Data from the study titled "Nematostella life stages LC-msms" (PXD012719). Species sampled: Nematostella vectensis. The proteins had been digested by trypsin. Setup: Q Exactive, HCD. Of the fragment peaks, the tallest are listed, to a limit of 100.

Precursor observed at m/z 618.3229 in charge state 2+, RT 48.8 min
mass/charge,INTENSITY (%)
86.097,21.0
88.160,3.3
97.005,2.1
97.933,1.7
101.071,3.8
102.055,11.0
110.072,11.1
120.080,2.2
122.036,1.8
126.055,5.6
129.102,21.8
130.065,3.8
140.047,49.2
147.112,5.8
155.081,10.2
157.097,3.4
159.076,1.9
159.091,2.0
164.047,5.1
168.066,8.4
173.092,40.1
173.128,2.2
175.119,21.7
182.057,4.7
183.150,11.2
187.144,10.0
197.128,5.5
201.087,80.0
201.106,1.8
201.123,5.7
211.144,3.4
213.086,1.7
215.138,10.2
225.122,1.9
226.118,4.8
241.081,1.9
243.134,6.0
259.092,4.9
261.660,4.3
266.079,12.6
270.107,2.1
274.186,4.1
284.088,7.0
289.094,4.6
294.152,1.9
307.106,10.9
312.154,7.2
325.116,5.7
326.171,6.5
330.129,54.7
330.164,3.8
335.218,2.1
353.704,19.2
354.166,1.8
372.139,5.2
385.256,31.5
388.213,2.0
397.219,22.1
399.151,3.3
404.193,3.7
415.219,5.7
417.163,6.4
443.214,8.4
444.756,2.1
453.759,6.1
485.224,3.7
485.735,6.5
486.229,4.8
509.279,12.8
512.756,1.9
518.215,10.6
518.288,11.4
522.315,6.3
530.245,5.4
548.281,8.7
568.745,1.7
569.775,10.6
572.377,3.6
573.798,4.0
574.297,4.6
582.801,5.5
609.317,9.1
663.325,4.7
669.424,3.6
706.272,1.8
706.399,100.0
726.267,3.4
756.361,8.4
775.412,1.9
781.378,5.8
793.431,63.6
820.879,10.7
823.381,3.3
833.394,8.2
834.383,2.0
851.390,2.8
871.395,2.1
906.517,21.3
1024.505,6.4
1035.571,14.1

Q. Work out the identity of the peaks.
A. 706.399 y6, 201.087 b2, 793.431 y7, 330.129 b3, 173.092 a2, 385.256 y3, 397.219 y7^2, 175.119 y1, 906.517 y8, 86.097 L/I immonium, 353.704 y6^2, 509.279 y9-H2O^2, 518.288 y9^2, 183.150 int PI-CO, 110.072 H immonium, 102.055 E immonium, 215.138 int EL-CO, 609.317 precursor-H2O^2, 443.214 b4, 312.154 int ELS-H2O, 522.315 y4, 453.759 y8^2, 243.134 int EL, 201.123 int LS, 415.219 a4, 582.801 y10^2, 530.245 b5, 259.092 int EE, 574.297 y10-NH3^2, 573.798 y10-H2O^2, 330.164 int ELS, 211.144 int PI, 851.390 b8, 173.128 int LS-CO, 444.756 y8-H2O^2, 388.213 y7-H2O^2, 241.081 int EE-H2O, 225.122 int EL-H2O, 775.412 y7-H2O

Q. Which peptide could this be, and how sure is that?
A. AEELSPSHPIR, secure, 99%